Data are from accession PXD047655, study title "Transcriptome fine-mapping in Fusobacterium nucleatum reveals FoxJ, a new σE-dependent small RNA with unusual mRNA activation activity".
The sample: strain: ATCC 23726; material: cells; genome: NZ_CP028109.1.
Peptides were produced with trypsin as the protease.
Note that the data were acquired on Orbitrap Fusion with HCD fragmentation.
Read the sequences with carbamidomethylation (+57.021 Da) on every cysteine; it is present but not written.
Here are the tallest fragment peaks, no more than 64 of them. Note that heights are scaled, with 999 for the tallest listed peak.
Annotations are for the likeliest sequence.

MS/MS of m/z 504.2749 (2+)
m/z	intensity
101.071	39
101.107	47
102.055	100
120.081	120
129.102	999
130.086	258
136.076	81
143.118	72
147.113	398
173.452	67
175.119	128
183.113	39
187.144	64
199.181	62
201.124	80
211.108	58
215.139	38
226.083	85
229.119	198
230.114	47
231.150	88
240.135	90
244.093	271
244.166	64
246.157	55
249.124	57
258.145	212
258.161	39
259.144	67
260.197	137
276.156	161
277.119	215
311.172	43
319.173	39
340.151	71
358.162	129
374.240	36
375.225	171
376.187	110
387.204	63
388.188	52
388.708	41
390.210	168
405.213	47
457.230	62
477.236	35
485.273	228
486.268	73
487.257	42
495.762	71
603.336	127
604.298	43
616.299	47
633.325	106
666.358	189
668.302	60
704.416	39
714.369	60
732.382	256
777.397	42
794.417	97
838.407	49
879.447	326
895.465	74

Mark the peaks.
y1 +K 147.113
y2 +E 276.156
y3 +V 375.225
y5 +VE 603.336
y7 +FE 879.447
b3 +KFE 405.213
b5 +VE 633.325
y1-H2O 129.102
y1-NH3 130.086
y2-H2O 258.145
b2-H2O 258.161
b2-NH3 259.144
b3-H2O 387.204
b3-NH3 388.188
b4-H2O 486.268
b4-NH3 487.257
b5-NH3 616.299
a1 101.107
p-NH3(2+) 495.762
internal EVE-H2O 340.151
internal EVE 358.162
internal FEV 376.187
internal EVEV 457.230
immonium E 102.055
immonium F 120.081

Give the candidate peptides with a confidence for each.
KFEVEVEK [0.99]

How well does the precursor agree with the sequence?
Error +1.7 ppm vs. calculated m/z 504.2740.

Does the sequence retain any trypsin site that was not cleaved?
1 altogether: after K1.

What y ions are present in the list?
y1, y2, y3, y5 and y7.

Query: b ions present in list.
b3 and b5.